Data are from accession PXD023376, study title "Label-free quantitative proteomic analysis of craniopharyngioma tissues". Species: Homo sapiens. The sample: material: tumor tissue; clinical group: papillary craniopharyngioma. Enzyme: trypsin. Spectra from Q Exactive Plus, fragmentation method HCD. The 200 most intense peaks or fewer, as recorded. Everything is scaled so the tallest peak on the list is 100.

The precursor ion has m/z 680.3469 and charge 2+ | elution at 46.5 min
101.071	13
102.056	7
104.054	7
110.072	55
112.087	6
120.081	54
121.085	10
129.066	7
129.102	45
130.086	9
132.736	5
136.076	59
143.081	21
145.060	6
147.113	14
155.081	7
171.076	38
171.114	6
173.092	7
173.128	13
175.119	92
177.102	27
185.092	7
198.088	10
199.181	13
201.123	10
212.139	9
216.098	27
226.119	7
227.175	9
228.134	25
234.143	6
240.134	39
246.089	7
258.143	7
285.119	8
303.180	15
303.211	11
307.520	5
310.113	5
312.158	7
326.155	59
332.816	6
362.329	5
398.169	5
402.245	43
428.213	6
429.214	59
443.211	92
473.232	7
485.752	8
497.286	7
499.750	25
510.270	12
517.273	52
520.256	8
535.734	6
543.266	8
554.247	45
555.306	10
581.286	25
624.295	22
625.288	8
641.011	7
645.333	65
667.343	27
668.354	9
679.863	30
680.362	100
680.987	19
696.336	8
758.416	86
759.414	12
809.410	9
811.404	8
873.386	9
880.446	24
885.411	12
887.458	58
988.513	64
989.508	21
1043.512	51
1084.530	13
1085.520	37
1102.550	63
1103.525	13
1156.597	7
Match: GSINTELQDVQR (high)
Theoretical neutral mass: 1358.6790 Da
Mass error: +0.2 ppm
Bond coverage: 10 of 11
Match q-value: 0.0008
Protein match: Vesicle-trafficking protein SEC22b (SEC22B, O75396)
Protein positions: 136-147
Observed mass: 1358.679 Da
Order not fixed by the main ion series: G1-S2
Explained peaks:
  101.071 imm. Q
  102.056 imm. E
  112.087 imm. R-NH3
  145.060 b2
  175.119 y1
  240.134 b3-H2O
  258.143 b3
  303.180 y2
  402.245 y3
  473.232 b5
  485.752 y8-H2O++
  517.273 y4
  543.266 y9-NH3++
  645.333 y5
  758.416 y6
  759.414 y6 isotope
  887.458 y7
  988.513 y8
  1084.530 y9-H2O
  1085.520 y9-NH3
  1102.550 y9